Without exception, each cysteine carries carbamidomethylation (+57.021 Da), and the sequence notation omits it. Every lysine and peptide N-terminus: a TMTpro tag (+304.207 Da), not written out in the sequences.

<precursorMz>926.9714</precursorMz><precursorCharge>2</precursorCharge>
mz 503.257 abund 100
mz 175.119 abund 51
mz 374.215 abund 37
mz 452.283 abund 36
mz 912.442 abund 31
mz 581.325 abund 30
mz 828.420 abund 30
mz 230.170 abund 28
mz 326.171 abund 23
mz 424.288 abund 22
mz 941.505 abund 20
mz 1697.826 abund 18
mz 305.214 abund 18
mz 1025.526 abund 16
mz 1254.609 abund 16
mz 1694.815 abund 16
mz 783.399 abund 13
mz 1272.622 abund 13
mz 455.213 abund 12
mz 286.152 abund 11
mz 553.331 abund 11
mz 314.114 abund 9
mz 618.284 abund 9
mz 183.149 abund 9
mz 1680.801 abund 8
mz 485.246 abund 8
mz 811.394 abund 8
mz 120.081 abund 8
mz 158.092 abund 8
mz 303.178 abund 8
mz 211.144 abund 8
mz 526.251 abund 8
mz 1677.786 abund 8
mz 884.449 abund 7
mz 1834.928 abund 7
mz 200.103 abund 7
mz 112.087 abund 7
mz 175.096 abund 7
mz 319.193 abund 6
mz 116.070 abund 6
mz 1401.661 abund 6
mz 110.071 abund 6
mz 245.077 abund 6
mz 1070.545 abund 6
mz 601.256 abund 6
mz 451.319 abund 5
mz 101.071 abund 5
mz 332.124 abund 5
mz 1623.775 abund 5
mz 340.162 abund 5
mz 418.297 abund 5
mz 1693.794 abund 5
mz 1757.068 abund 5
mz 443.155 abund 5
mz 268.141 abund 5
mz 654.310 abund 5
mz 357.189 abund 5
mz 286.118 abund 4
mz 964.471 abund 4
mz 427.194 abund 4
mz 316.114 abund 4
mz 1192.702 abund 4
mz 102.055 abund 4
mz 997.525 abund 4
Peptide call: FEW(+15.99)ELPLDEAQR (probable)
Modified residues: oxidation on W3 | Elemental formula: C78[13C]7H126N18[15N]2O26 | Theoretical neutral mass: 1851.9328 Da | Error: -2.4 ppm | Share of listed intensity explained: 79% | Species: Homo sapiens | Precursor neutral mass: 1851.928 Da | Residues the ladder does not order: P6-L7
Assigned peaks:
- immonium Q, 101.07
- immonium E, 102.06
- immonium R-NH3, 112.09
- immonium F, 120.08
- y1-NH3, 158.09
- y1, 175.12
- internal LP-CO, 183.15
- internal AQ, 200.10
- internal LP, 211.14
- internal DE, 245.08
- y2-NH3, 286.15
- y2, 303.18
- tag ion, 305.21
- internal EW(+15.99)-H2O, 314.11
- internal DEA, 316.11
- internal PLD, 326.17
- internal EW(+15.99), 332.12
- y3-NH3, 357.19
- y3, 374.22
- a1, 424.29
- b1, 452.28
- internal PLDE, 455.21
- y4-H2O, 485.25
- y4, 503.26
- internal PLDEA, 526.25
- a2, 553.33
- b2, 581.33
- y5-NH3, 601.26
- y5, 618.28
- internal PLDEAQ, 654.31
- b3, 783.40
- y7-NH3, 811.39
- y7, 828.42
- a4, 884.45
- b4, 912.44
- y8, 941.51
- a5, 997.53
- b5, 1025.53
- y9, 1070.55
- y10-H2O, 1254.61
- y10, 1272.62
- y11, 1401.66

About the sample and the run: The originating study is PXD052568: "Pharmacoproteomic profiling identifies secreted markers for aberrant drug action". The sample originates from Homo sapiens. Sample details: strain: HepaRG. Enzymatic digestion was performed using trypsin.